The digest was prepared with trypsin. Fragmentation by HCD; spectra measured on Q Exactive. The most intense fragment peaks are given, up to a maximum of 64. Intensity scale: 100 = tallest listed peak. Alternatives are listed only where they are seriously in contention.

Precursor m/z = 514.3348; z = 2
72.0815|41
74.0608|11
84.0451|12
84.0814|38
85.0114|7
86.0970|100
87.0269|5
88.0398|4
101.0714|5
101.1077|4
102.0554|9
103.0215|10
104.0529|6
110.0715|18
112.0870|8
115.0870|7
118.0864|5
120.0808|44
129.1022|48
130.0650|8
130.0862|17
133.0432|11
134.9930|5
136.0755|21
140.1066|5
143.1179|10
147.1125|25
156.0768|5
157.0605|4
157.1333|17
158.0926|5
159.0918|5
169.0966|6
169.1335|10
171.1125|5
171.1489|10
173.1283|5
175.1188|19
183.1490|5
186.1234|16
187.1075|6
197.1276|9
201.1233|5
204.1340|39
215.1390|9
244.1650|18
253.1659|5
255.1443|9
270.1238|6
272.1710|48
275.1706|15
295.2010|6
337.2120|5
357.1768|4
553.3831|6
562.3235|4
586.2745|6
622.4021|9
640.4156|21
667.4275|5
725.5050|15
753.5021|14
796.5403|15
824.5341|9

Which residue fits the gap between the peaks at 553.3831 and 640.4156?
The residue matching the gap of 87.0325 is serine (S), residue mass 87.0320.

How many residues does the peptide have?
Length: 10 residues.

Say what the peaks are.
147.1125 [y1], 204.1340 [y2], 275.1706 [y3], 553.3831 [b5], 640.4156 [b6], 753.5021 [b7], 824.5341 [b8], 129.1022 [y1-H2O], 130.0862 [y1-NH3], 186.1234 [y2-H2O], 187.1075 [y2-NH3], 253.1659 [b2-NH3], 622.4021 [b6-H2O], 725.5050 [a7], 796.5403 [a8], 84.0814 [imm(K-NH3)], 86.0970 [imm(L/I)], 101.1077 [imm(K)], 112.0870 [imm(R-NH3)]

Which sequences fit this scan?
RLLGLSLAGK
Confidence in the match: 0.99

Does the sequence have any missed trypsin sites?
The sequence shows 1: after R1.

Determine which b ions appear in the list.
b5, b6, b7 and b8.

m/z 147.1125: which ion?
m/z 147.1125 is due to y1, that is, the last residue (K), charge 1+.